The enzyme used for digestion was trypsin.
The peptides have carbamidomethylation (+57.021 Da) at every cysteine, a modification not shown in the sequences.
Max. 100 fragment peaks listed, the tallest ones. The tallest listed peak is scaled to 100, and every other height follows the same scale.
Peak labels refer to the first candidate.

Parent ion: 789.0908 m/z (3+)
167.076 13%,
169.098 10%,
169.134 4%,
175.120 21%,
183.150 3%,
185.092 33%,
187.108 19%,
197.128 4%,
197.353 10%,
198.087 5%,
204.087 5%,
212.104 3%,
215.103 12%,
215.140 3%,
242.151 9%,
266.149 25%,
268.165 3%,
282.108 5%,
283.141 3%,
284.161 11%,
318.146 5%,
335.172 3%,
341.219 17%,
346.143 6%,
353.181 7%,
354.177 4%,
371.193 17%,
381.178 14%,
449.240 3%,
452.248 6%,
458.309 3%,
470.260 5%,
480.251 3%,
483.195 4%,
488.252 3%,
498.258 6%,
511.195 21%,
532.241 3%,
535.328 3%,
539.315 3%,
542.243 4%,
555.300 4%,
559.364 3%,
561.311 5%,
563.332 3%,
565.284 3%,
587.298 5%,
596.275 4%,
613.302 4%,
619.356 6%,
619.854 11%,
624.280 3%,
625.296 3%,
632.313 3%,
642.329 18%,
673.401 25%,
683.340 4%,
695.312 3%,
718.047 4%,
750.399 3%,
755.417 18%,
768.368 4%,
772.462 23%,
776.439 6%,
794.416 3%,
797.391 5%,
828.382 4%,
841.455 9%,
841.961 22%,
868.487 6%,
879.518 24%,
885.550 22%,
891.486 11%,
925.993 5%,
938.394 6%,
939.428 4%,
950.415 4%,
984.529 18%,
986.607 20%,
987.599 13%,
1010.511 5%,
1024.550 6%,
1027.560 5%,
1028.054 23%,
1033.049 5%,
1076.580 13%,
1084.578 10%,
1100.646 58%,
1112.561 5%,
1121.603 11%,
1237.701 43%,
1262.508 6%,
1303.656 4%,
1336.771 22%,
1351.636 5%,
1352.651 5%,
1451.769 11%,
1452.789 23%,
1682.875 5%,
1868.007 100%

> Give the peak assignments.
175.12	y1
185.09	PS internal
187.11	a2
197.13	TL-H2O internal
215.10	b2
215.14	TL internal
284.16	a3
318.15	SVM internal
346.14	MVD internal
371.19	PSVS internal
381.18	b4-H2O
458.31	y4
470.26	a5
480.25	b5-H2O
498.26	b5
559.36	y5
619.36	y11++
673.40	y6
772.46	y7
797.39	b15++
841.46	y15++
885.55	y8
925.99	y17-NH3++
986.61	y9
1027.56	y19++
1100.65	y10
1237.70	y11
1336.77	y12
1868.01	y17

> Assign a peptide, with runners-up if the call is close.
* VDPSVSVMVDVHNTLVNTAVIR, confident, 99%